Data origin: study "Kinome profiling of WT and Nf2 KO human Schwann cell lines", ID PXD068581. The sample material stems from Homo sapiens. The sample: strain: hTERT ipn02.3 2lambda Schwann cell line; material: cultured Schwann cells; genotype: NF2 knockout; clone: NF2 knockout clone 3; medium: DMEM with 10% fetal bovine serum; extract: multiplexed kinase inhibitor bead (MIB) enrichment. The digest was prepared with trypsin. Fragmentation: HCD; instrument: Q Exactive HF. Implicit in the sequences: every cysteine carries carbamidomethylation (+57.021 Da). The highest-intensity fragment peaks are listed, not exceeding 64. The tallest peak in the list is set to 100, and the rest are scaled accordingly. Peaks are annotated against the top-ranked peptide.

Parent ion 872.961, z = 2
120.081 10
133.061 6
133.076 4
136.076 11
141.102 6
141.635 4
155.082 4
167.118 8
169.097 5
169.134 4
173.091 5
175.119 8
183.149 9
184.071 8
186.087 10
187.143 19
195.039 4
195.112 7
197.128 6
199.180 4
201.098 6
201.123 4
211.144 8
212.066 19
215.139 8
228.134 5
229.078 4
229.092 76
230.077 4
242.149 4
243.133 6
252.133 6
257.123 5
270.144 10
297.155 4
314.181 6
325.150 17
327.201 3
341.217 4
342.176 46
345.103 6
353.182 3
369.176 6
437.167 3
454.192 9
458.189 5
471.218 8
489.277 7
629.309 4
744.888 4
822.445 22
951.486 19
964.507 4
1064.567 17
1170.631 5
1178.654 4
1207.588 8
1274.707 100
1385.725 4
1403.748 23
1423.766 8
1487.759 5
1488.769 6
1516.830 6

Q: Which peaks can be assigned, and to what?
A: [(175.119, "y1 +R"), (489.277, "y4 +SNL"), (822.445, "y7 +GYI"), (951.486, "y8 +E"), (1064.567, "y9 +L"), (1274.707, "y11 +PI"), (1403.748, "y12 +E"), (1516.830, "y13 +L"), (229.092, "b2 +NN"), (342.176, "b3 +L"), (471.218, "b4 +E"), (1385.725, "y12-H2O"), (212.066, "b2-NH3"), (325.150, "b3-NH3"), (454.192, "b4-NH3"), (201.098, "a2"), (314.181, "a3"), (183.149, "internal-PI-CO"), (201.123, "internal-IS"), (211.144, "internal-PI"), (215.139, "internal-LE-CO"), (228.134, "internal-NL"), (243.133, "internal-LE"), (136.076, "Imm-Y")]

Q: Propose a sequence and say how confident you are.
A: NNLEPILEGYISNLR (confident, 99%)